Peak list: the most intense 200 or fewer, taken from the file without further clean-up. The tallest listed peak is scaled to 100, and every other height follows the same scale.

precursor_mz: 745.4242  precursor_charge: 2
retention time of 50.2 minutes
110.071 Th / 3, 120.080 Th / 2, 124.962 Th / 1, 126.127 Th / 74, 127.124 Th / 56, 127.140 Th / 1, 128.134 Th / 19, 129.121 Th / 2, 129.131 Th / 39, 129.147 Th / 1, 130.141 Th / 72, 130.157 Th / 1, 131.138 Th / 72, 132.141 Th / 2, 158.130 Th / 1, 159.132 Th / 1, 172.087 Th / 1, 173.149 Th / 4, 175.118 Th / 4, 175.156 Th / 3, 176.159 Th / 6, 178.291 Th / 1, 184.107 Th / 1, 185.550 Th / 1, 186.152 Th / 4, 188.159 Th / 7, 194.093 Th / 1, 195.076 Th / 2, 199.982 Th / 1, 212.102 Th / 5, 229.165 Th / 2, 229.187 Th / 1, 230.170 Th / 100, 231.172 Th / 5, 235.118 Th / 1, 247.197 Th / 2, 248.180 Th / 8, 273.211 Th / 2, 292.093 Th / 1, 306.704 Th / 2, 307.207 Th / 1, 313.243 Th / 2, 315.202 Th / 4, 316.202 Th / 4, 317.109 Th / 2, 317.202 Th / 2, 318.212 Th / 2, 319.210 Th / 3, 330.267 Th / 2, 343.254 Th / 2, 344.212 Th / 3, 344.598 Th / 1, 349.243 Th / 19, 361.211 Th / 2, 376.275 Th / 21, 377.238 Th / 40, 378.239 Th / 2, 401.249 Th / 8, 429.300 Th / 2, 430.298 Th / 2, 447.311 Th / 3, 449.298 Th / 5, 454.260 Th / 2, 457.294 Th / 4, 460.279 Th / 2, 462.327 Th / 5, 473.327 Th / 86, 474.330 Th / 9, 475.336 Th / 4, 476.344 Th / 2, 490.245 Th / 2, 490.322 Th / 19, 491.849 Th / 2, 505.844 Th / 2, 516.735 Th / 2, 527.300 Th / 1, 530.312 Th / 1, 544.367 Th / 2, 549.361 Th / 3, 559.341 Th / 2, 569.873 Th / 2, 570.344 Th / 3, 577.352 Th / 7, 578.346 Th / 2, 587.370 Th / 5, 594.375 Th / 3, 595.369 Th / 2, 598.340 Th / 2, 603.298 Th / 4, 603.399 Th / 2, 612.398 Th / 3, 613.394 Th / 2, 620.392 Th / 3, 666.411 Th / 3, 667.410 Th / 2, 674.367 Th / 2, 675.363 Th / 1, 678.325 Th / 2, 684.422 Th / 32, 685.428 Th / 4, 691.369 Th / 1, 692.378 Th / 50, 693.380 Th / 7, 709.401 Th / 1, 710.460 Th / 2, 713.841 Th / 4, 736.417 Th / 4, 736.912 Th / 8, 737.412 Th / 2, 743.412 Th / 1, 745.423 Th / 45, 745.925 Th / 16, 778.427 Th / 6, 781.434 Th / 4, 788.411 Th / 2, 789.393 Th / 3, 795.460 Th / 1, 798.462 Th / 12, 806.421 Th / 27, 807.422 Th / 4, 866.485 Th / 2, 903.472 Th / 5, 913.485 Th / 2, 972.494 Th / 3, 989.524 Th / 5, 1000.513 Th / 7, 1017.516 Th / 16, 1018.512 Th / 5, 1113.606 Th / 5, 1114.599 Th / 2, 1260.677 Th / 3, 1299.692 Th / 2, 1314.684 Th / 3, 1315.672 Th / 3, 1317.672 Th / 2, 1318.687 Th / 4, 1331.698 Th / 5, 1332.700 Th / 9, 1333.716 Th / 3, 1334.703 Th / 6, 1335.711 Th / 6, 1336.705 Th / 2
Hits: {"[+229.1629]-FLSDNPNPK[+229.1629]": "confident"}
Mods: a TMT 6/10/11-plex tag on the N-terminus and a TMT 6/10/11-plex tag on K9
Formula: C62[13C]8H110N14[15N]2O19
Error: -0.3 ppm
Explained intensity: 81%
Cleavages seen: 8 of 8
Cleavage: one end was not made by the enzyme
Stretches of unproven order: none
Labelled peaks: F immonium (120.08); tag reporter (126.13); tag reporter (127.12); tag reporter (127.14); tag reporter (128.13); tag reporter (129.13); tag reporter (130.14); tag reporter (131.14); tag reporter iso1 (132.14); int. NP-28 (184.11); int. NP (212.10); intact tag (230.17); intact tag iso1 (231.17); int. SDN (317.11); a1 (349.24); y1 (376.28); b1 (377.24); b1 iso1 (378.24); a2 (462.33); y2 (473.33); y2 iso1 (474.33); y2 iso2 (475.34); b2 (490.32); a3 (549.36); b3-18 (559.34); y3-17 (570.34); b3 (577.35); y3 (587.37); y4-18 (666.41); y4-18 iso1 (667.41); b4-18 (674.37); y4 (684.42); y4 iso1 (685.43); b4 (692.38); b4 iso1 (693.38); prec-18^2+ (736.42); prec-17^2+ (736.91); prec-17^2+ iso1 (737.41); prec^2+ (745.42); prec^2+ iso1 (745.93); a5 (778.43); y5-17 (781.43); b5-18 (788.41); b5-17 (789.39); y5 (798.46); b5 (806.42); b5 iso1 (807.42); b6 (903.47); y6 (913.49); a7 (989.52); y7 (1000.51); b7 (1017.52); b7 iso1 (1018.51); y8 (1113.61)

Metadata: The study covers Homo sapiens and Mus musculus. Sample details: method: TMT isobaric labelling, high pH reversed-phase fractionation, nanoLC-MS/MS DDA; fraction: fraction 3. Protein cleavage by trypsin. The fragmentation method was HCD.